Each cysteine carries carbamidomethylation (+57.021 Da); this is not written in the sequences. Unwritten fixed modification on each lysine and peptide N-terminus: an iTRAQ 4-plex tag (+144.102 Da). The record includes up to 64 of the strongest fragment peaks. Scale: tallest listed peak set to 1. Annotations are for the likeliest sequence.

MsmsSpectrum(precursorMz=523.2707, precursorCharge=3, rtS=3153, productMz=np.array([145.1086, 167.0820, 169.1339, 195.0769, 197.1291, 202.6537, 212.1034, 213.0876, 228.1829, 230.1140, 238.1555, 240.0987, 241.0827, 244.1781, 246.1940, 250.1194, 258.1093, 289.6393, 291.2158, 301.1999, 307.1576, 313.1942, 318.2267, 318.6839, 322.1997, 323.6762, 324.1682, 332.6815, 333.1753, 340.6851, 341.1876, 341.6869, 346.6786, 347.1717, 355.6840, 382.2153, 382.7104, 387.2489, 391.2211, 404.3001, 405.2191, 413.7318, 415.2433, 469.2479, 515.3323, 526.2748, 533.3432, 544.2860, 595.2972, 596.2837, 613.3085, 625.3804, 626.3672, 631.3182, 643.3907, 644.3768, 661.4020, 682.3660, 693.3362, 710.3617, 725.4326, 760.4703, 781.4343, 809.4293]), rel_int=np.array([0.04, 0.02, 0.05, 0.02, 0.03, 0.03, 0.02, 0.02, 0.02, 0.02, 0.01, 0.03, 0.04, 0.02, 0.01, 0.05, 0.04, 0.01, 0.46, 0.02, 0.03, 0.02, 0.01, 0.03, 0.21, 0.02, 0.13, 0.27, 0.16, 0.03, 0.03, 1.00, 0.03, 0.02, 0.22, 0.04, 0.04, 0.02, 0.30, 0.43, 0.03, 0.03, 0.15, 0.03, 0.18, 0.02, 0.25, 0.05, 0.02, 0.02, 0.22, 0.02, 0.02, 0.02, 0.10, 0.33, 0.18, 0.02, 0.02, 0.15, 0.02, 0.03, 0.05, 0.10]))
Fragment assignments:
145.1086	cleaved tag
169.1339	int. PV-CO
197.1291	int. PV
202.6537	y2(2+)
230.1140	int. QE-CO
240.0987	int. QE-H2O
244.1781	b1
258.1093	int. QE
291.2158	y1
301.1999	b2
322.1997	y4-H2O(2+)
387.2489	a3
404.3001	y2
415.2433	b3
515.3323	y3-H2O
526.2748	b4-H2O
533.3432	y3
544.2860	b4
613.3085	b5-H3PO4
643.3907	y4-H2O
644.3768	y4-NH3
661.4020	y4
710.3617	b6-H3PO4
760.4703	y5
809.4293	b7-H3PO4
Top candidate: VGNES[+79.9663]PVQELK
Estimated confidence: almost certain, 99%
Molecular formula: C59[13C]6H111N16[15N]2O24P
Theoretical neutral mass: 1566.7898 Da
Mass error: +0.3 ppm
Share of listed intensity explained: 52%
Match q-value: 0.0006
From protein: WD repeat-containing protein 44 (WDR44, Q5JSH3)
Protein positions: 46-56
Protein's organism: Homo sapiens
Residues the ladder does not order: S5-P6

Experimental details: The biological material was derived from Homo sapiens. Sample details: strain: HCT116; material: cells; extract: IMAC phosphopeptide enrichment; itraq mix: metastatic clone (116, 117) and non-metastatic parent clone (114, 115). Enzyme used for proteolysis: trypsin. The measurements were made on LTQ Orbitrap Velos.